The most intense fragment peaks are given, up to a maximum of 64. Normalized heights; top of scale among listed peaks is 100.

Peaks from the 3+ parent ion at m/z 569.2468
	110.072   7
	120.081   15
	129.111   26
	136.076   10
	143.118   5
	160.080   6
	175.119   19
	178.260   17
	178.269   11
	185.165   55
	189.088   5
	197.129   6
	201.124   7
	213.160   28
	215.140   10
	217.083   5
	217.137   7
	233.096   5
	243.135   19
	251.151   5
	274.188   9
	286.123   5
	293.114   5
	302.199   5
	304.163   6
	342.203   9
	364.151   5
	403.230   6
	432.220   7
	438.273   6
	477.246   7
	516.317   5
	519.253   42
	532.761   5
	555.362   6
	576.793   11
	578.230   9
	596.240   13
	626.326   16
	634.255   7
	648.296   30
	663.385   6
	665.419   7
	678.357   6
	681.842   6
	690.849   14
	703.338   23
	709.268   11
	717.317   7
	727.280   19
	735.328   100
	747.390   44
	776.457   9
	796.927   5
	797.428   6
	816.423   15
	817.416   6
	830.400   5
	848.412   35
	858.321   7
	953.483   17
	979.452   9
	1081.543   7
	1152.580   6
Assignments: 175.12 = y1 +R | 304.16 = y2 +E | 432.22 = y3 +Q | 519.25 = y4 +S | 648.30 = y5 +E | 735.33 = y6 +S | 848.41 = y7 +L | 979.45 = y8 +M | 233.10 = b2 +MT | 596.24 = b5 +AYE | 727.28 = b6 +M | 858.32 = b7 +M | 717.32 = y6-H2O | 830.40 = y7-H2O | 286.12 = b3-H2O | 578.23 = b5-H2O | 709.27 = b6-H2O | 364.15 = AYE internal | 136.08 = imm. Y
ID: MTAYEMMLSESQER
Estimated confidence: 99%
Elemental formula: C69H112N18O26S3
Monoisotopic mass: 1704.7157 Da
Precursor error: +1.7 ppm
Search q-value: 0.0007
Protein: Phosphoribosylformylglycinamidine synthase subunit PurL (purL, Q2K7X0)
Location: 304-317
Precursor neutral mass: 1704.719 Da
Order not shown by the fragments: M1-T2, A3-E5

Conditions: The sample derives from Rhizobium etli CFN 42. Conditions of this sample: strain: CFN42; material: free-living cells; setting: free-living culture; time: 6 h growth; medium: minimal medium with ammonium chloride and succinate. The proteins underwent trypsin digestion. Fragment spectra were generated by HCD and measured on LTQ.